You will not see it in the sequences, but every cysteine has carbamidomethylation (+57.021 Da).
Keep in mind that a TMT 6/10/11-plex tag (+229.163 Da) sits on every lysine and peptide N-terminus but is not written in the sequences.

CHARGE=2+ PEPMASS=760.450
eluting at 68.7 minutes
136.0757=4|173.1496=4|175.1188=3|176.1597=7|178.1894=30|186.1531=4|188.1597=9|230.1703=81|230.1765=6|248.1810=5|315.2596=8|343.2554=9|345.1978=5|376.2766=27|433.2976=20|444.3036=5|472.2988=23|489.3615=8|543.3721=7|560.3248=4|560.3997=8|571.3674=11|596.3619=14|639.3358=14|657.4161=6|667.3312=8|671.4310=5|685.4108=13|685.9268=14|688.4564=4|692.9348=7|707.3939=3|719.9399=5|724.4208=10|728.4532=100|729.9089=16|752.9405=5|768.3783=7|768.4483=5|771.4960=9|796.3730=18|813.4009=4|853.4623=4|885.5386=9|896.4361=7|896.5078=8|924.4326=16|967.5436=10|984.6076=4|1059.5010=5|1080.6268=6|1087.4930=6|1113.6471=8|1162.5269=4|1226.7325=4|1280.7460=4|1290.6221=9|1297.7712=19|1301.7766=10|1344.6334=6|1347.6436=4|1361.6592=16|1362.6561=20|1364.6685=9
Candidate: LEVNM(+15.99)QALK
Chance of being right: 99%
Could also be: n/a
PTMs: oxidation on M5
Monoisotopic mass: 1518.8845 Da
Measured neutral mass: 1518.885 Da
Order taken from the database: none
Ion assignments: 230.1703 = intact tag, 315.2596 = a1, 343.2554 = b1, 376.2766 = y1, 444.3036 = a2, 472.2988 = b2, 489.3615 = y2, 543.3721 = a3, 560.3997 = y3, 571.3674 = b3, 657.4161 = a4, 671.4310 = y4-NH3, 685.4108 = b4, 688.4564 = y4, 728.4532 = parent-CH4SO^2+, 768.4483 = b5-CH4SO, 771.4960 = y5-CH4SO, 885.5386 = y6-CH4SO, 896.5078 = b6-CH4SO, 967.5436 = b7-CH4SO, 984.6076 = y7-CH4SO, 1080.6268 = b8-CH4SO, 1113.6471 = y8-CH4SO

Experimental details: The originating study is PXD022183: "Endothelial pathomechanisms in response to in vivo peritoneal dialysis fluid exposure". The sample was sourced from Homo sapiens. Proteolysis was carried out with trypsin. The measurements used Q Exactive as the mass spectrometer and HCD for fragmentation.